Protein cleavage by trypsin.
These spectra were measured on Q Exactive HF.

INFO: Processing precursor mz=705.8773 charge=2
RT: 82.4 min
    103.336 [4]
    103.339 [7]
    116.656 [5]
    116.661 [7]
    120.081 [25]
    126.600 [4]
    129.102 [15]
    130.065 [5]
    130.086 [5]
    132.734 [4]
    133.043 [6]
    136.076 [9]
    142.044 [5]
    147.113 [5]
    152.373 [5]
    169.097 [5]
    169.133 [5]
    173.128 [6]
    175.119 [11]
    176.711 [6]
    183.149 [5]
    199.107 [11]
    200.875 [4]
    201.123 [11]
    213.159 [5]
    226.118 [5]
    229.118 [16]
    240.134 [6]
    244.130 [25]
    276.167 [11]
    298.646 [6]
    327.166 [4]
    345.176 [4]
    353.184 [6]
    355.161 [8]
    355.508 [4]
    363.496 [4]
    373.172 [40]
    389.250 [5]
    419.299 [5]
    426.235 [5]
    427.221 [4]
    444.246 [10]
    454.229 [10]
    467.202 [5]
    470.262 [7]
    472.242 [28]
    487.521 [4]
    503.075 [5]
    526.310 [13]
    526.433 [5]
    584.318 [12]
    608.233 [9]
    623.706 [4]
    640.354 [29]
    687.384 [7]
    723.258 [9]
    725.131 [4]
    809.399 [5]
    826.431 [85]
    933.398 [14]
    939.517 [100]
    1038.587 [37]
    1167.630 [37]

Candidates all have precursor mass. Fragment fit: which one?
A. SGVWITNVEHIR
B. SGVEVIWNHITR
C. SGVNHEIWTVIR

Answer: B

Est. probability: 99%
Ions assigned: y1 at 175.119, int(VE-CO) at 201.123, int(VI) at 213.159, b3-H2O at 226.118, int(VE) at 229.118, b3 at 244.130, y2 at 276.167, a4 at 345.176, b4-H2O at 355.161, b4 at 373.172, y3 at 389.250, a5 at 444.246, b5-H2O at 454.229, y7(2+) at 470.262, b5 at 472.242, y4 at 526.310, y9(2+) at 584.318, y5 at 640.354, y6-NH3 at 809.399, y6 at 826.431, y7 at 939.517, y8 at 1038.587, y9 at 1167.630